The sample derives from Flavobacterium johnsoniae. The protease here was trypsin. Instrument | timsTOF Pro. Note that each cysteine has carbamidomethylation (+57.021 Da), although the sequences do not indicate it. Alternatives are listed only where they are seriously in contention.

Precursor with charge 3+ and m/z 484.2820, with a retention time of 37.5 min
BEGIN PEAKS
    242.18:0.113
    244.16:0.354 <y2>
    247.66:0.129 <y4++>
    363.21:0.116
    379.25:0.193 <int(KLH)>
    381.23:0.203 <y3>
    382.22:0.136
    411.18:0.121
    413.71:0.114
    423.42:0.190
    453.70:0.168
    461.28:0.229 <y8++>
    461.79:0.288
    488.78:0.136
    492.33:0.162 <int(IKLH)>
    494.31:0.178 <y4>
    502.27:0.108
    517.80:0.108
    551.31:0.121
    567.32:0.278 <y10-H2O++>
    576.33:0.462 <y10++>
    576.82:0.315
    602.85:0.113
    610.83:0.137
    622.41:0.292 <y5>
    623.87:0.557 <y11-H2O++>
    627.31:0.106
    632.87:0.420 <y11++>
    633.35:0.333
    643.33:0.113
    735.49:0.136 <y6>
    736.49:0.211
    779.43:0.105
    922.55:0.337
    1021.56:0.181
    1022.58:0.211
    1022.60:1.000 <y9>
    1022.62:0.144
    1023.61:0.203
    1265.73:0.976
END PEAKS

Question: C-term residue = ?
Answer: Lysine, K.

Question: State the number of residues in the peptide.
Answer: The peptide is 13 residues long.

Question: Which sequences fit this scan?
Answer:
* SVLETGEIKLHPK (99%)

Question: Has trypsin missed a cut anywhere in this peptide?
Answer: 1: after K9.

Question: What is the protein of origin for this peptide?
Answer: Valine--tRNA ligase (valS, A5FHM0), residues 372 to 384.

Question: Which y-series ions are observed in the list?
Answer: y2, y3, y4, y5, y6, y8, y9, y10 and y11.

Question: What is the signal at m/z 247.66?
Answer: mz=247.66; ion=y4++; description=the last 4 residues (LHPK), charge 2+